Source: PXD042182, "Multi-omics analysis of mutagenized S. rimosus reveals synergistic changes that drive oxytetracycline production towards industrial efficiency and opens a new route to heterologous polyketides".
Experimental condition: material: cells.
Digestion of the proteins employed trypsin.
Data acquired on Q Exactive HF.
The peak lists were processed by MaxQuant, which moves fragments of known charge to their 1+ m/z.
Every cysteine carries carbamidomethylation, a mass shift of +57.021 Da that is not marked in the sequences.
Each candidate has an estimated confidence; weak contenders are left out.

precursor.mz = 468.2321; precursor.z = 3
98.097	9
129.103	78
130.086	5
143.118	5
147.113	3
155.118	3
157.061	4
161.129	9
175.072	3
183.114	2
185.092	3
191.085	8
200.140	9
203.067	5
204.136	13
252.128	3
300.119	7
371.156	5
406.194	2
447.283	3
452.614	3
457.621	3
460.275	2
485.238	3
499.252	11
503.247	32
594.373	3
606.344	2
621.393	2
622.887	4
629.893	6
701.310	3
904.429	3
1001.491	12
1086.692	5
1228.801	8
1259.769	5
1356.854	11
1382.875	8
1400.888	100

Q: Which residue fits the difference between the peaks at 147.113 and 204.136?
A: The residue mass of glycine (G) is 57.021, which matches the gap of 57.023.

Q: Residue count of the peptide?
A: 14 amino acid residues.

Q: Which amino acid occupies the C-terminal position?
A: K (lysine).

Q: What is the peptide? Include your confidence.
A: SDAKPSDAKPSDGK - near certain

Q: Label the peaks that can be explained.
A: 129.103 (y1-H2O) | 130.086 (y1-NH3) | 147.113 (y1) | 175.072 (a2) | 203.067 (b2) | 204.136 (y2) | 252.128 (y5^2) | 300.119 (int. PSD) | 371.156 (int. PSDA) | 406.194 (y4) | 485.238 (y5-H2O) | 499.252 (b5) | 503.247 (y5) | 701.310 (b7) | 1001.491 (y10)

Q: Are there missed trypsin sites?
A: No site was missed.